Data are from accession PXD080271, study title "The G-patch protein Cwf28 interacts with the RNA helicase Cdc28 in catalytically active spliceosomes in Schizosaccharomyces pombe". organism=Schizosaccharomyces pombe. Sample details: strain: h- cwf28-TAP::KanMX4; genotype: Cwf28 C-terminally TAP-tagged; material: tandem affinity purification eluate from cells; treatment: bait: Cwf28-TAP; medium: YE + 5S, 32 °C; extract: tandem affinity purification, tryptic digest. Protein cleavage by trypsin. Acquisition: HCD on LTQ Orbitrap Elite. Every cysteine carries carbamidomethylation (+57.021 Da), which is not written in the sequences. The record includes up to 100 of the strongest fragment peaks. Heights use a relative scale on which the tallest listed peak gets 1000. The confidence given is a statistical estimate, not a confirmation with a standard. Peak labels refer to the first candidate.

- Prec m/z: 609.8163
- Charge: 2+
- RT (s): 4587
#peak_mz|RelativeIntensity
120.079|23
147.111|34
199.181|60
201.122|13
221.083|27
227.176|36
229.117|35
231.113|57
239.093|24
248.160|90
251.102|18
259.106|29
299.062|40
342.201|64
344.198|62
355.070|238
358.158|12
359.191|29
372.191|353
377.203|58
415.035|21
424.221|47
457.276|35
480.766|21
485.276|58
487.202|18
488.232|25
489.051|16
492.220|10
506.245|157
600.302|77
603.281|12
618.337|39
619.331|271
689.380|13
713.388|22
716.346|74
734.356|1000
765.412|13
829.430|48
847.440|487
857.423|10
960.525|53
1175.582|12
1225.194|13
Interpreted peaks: 120.079 = immonium F, 147.111 = y1, 199.181 = internal-LL-CO, 201.122 = internal-LD-CO, 227.176 = internal-LL, 229.117 = internal-LD, 231.113 = a2, 248.160 = y2, 259.106 = b2, 342.201 = internal-LLD, 344.198 = a3, 358.158 = internal-DLE, 359.191 = y3-H2O, 372.191 = b3, 377.203 = y3, 424.221 = y7(2+), 480.766 = y8(2+), 485.276 = b4, 487.202 = internal-DLEE, 488.232 = y4-H2O, 506.245 = y4, 600.302 = b5, 619.331 = y5, 713.388 = b6, 716.346 = y6-H2O, 734.356 = y6, 829.430 = y7-H2O, 847.440 = y7, 960.525 = y8
Peptide candidates:
- [-17.0265]-QFLLDLEETK	0.99
Precursor error: +0.1 ppm
Explained intensity: 86%
Bonds covered: 8 of 9
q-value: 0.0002
Protein match: Pre-mRNA-splicing factor cwf2 (cwf2, P87126)
Residues: 277-286
Protein's organism: Schizosaccharomyces pombe
Precursor neutral mass: 1217.618 Da
Residues the ladder does not order: Q1-F2